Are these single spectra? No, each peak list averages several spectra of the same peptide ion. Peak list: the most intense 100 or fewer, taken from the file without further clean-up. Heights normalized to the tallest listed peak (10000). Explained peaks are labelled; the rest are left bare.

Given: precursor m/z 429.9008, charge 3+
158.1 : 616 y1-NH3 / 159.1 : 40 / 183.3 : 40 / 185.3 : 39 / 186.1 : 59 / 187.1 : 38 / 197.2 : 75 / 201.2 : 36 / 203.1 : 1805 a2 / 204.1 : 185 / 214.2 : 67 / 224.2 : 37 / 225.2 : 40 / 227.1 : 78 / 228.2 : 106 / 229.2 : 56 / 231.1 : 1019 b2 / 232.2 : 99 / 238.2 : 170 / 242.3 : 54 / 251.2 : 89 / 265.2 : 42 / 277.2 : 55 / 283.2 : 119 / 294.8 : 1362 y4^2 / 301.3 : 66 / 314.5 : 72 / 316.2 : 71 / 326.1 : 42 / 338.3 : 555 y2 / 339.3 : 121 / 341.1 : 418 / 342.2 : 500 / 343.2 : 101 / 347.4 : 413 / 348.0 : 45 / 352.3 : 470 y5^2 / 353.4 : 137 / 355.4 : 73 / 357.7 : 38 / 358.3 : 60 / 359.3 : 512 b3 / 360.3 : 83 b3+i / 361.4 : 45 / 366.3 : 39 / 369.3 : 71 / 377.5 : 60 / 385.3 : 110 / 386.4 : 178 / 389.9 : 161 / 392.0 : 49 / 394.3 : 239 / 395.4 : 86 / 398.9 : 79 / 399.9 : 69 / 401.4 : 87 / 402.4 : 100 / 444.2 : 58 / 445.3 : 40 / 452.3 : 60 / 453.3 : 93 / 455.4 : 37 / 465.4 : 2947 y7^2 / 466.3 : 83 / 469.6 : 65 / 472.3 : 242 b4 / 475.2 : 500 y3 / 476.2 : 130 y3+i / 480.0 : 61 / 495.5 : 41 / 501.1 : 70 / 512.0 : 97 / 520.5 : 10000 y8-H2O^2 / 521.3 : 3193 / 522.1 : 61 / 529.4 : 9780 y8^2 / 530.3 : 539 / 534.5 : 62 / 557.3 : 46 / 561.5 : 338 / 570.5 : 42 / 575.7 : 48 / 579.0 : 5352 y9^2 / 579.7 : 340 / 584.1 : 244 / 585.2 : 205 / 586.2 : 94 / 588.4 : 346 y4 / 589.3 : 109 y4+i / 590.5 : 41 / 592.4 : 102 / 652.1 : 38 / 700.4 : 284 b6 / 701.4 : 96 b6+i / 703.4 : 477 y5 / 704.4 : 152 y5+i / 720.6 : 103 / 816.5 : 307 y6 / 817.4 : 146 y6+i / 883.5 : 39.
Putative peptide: MVQLLDIHYR (prob. 99%)
Modified residues: none
Chemical formula: C58H94N16O15S
Explained intensity: 77%
Cleavages seen: 8 of 9
Protein: Methylated-DNA--protein-cysteine methyltransferase (ogt, P0AFH0)
Protein positions: 38-47
Residues whose order the peaks leave open: Y9-R10

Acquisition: The sample under study is from Escherichia coli. Tandem mass spectra were obtained by CID. Fragment masses are of low resolution, good to about 0.5 m/z.